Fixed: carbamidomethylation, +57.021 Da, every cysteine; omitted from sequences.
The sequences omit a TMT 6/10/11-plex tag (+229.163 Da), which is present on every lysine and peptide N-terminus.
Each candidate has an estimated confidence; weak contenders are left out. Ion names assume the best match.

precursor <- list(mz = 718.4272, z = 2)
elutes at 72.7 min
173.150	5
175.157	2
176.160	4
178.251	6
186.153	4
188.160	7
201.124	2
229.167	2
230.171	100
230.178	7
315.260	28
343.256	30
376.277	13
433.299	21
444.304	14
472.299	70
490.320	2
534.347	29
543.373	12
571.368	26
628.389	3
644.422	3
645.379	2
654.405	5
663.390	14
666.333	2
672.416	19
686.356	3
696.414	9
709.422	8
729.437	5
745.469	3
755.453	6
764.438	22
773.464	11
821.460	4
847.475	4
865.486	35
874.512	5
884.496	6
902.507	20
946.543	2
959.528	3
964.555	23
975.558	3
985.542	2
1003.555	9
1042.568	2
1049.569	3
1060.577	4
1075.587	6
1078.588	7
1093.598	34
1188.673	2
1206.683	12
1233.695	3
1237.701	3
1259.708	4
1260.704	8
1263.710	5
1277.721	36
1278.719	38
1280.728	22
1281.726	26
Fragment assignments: 376.277 [y1]; 433.299 [y2]; 534.347 [y3]; 663.390 [y4]; 764.438 [y5]; 865.486 [y6]; 964.555 [y7]; 1093.598 [y8]; 343.256 [b1]; 472.299 [b2]; 571.368 [b3]; 672.416 [b4]; 773.464 [b5]; 902.507 [b6]; 1003.555 [b7]; 1060.577 [b8]; 645.379 [y4-18]; 847.475 [y6-18]; 946.543 [y7-18]; 1075.587 [y8-18]; 654.405 [b4-18]; 755.453 [b5-18]; 884.496 [b6-18]; 985.542 [b7-18]; 1042.568 [b8-18]; 315.260 [a1]; 444.304 [a2]; 543.373 [a3]; 644.422 [a4]; 745.469 [a5]; 874.512 [a6]; 975.558 [a7]; 709.422 [precursor-18^2]; 201.124 [int. VT]; 230.171 [whole tag]
Hits: {"IEVTTETGK": "99%"}
Modified residues: only the fixed ones
Elemental formula: C57[13C]8H112N12[15N]2O21
Calculated mass: 1434.8336 Da
Share of listed intensity explained: 71%
Bond coverage: 8 of 8
Protein: Dihydrolipoyl dehydrogenase (Dhaf_4074, B8FT67)
Residues: 121-129
Organism: Desulfitobacterium hafniense
Measured neutral mass: 1434.840 Da
Stretches of unproven order: none

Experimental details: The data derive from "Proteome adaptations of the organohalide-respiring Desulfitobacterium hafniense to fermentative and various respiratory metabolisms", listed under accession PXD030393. The sample was prepared from Desulfitobacterium hafniense DCB-2. Sample details: strain: DCB-2; material: cells; extract: OFF-Gel peptide fraction; fraction: 02. The peptides come from proteins digested with trypsin. Acquisition: HCD on Orbitrap Fusion Lumos.